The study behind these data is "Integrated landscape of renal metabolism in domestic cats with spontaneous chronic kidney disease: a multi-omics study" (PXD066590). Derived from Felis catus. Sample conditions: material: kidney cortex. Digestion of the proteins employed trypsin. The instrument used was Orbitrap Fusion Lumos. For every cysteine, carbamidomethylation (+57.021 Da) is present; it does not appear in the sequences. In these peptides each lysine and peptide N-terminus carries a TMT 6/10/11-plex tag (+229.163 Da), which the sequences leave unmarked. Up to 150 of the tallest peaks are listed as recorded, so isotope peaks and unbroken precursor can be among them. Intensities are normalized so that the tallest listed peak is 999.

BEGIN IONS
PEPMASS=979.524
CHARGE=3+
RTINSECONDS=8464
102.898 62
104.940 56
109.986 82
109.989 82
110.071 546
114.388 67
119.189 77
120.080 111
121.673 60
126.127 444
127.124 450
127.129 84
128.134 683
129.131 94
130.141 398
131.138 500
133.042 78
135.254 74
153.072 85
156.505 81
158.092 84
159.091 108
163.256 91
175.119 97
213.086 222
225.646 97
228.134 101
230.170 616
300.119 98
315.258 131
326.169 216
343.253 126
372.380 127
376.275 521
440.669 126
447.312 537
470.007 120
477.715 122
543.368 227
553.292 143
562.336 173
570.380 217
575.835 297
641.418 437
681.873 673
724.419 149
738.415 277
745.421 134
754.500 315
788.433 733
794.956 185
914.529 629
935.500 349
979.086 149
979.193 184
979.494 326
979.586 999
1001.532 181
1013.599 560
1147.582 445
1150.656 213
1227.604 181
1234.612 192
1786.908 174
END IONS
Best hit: QVLALCVHPDLLNSPDFPEDAK
Estimated confidence: secure, 99%
Other candidates: -
Mods: only the fixed ones
Molecular formula: C126[13C]8H212N30[15N]2O39S
Monoisotopic mass: 2935.5519 Da
Bond coverage: 16 of 21
Residues the ladder does not order: Q1-L3, P9-D10, P15-D16, P18-E19
Matched peaks: {"110.071": "Imm-H", "120.080": "Imm-F", "126.127": "tag reporter", "127.124": "tag reporter", "127.129": "tag reporter", "128.134": "tag reporter", "129.131": "tag reporter", "130.141": "tag reporter", "131.138": "tag reporter", "133.042": "Imm-C(cam)", "213.086": "int PD", "228.134": "int LN", "230.170": "whole tag", "300.119": "int SPD", "326.169": "int PDL", "376.275": "y1", "447.312": "y2", "562.336": "y3", "570.380": "b3", "575.835": "b8++", "641.418": "b4", "681.873": "b10++", "738.415": "b11++", "754.500": "b5", "788.433": "y5", "794.956": "b12++", "914.529": "b6", "935.500": "y6", "1001.532": "b16++", "1013.599": "b7", "1147.582": "y8", "1150.656": "b8", "1234.612": "y9", "1786.908": "y14"}